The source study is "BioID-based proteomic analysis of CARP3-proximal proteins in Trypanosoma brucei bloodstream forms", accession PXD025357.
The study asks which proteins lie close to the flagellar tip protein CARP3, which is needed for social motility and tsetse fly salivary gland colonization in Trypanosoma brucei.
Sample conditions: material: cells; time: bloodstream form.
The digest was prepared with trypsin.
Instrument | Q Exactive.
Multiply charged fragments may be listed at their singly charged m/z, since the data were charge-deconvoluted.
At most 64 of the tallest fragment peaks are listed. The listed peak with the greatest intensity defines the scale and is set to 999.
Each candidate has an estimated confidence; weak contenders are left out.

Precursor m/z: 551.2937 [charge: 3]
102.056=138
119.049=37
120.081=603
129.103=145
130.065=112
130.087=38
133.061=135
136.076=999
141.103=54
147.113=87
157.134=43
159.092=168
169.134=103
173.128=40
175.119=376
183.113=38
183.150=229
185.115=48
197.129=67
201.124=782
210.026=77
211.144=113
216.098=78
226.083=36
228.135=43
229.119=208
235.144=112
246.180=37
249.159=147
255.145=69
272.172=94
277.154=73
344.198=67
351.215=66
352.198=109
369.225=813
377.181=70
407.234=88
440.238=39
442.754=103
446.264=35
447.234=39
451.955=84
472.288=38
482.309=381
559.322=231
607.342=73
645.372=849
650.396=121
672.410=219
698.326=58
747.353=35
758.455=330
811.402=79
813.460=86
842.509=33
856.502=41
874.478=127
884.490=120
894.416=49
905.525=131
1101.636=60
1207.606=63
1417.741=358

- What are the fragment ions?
  136.076 immonium Y
645.372 y5
369.225 y3
120.081 immonium F
482.309 y4
175.119 y1
758.455 y6
183.150 internal-IP-CO
249.159 internal-IY-CO
905.525 y7
211.144 internal-IP
235.144 a2
352.198 y3-NH3
169.134 internal-PV-CO
272.172 y2
277.154 internal-IY
377.181 b3
255.145 y2-NH3
344.198 internal-PVF
197.129 internal-PV
351.215 y3-H2O
1101.636 y9
894.416 b7
185.115 y3++
747.353 b6

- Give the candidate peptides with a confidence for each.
  1. VYNC(pam)PVFIYIPPR | very likely, 90%

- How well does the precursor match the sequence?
  0.0 ppm, based on a calculated m/z of 551.2937.

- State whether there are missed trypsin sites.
  There are none.

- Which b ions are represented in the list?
  b3, b6 and b7.